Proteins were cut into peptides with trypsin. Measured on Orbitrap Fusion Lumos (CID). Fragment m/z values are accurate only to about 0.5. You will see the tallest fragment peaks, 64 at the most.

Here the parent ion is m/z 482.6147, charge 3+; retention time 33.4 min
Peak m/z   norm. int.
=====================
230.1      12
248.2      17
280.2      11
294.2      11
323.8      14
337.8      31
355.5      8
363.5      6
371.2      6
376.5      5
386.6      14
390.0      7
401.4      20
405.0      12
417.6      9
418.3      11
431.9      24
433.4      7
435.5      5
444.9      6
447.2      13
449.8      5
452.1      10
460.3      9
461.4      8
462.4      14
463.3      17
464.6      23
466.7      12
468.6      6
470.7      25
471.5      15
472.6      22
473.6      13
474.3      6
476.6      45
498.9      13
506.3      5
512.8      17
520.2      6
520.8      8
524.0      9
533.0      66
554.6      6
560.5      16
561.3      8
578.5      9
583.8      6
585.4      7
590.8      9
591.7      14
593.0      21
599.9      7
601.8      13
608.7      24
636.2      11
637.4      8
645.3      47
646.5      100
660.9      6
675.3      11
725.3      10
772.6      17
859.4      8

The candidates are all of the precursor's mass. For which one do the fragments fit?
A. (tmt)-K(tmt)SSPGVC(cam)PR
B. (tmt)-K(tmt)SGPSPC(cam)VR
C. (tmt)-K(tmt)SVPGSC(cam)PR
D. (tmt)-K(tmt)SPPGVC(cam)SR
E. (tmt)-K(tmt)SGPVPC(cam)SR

D. b and y ions matched: 7 for A, 6 for B, 9 for C, 12 for D and 9 for E.

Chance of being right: 99%
Fragment assignments:
- 294.2: b1²⁺
- 337.8: b2²⁺
- 386.6: y7²⁺ or b3²⁺
- 463.3: b5²⁺
- 476.6: prec-H2O³⁺
- 512.8: b6²⁺
- 578.5: y5
- 593.0: b7²⁺
- 646.5: a2
- 675.3: y6
- 772.6: y7
- 859.4: y8